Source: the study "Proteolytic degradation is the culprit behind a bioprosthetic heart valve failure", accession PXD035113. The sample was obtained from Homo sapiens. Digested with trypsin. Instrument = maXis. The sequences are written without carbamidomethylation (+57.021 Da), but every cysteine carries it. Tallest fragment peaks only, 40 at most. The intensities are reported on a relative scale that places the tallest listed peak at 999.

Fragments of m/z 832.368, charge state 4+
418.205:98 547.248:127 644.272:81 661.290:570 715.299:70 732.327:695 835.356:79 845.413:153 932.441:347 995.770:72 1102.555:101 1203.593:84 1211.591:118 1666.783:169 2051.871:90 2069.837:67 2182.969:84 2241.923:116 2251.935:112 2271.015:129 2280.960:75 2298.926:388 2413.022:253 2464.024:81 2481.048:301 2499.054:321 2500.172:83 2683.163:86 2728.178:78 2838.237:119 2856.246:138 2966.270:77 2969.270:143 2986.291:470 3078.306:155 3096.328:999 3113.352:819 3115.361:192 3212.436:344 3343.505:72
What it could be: no peptide assigned